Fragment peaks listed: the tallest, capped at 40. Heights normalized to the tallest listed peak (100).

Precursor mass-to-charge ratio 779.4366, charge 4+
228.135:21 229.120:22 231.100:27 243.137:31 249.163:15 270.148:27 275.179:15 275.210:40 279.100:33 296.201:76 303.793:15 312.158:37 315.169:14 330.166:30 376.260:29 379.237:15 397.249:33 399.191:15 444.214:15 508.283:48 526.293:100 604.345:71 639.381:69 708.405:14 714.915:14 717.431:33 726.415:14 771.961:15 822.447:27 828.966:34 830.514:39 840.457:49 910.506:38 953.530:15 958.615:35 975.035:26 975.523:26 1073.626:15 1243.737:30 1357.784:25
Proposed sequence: VIPVVTEISNLEYDLANGLDKLINNTKK selected as M+1
Confidence: low, 60%
Next best: VIPVVTEISN[Deamidated]LEYDLANGLDKLINNTKK - very low, 30%
Deamidation and a 13C precursor both add about 1 Da.
Matched peaks, taking the likeliest candidate:
* 275.210 = y2
* 296.201 = int PVV
* 312.158 = int VTE-H2O
* 315.169 = int ISN
* 330.166 = int VTE
* 376.260 = y3
* 397.249 = int PVVT
* 444.214 = int EISN
* 526.293 = int PVVTE
* 604.345 = y5
* 639.381 = int PVVTEI
* 714.915 = y13^2
* 717.431 = y6
* 828.966 = y15^2
* 830.514 = y7
* 910.506 = y16^2
* 958.615 = y8
* 975.035 = y17^2
* 975.523 = y17^2 iso1
* 1073.626 = y9
* 1243.737 = y11
* 1357.784 = y12

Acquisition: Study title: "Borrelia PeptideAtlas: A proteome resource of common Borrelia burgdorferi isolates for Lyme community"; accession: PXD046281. Sample organism: Borreliella burgdorferi. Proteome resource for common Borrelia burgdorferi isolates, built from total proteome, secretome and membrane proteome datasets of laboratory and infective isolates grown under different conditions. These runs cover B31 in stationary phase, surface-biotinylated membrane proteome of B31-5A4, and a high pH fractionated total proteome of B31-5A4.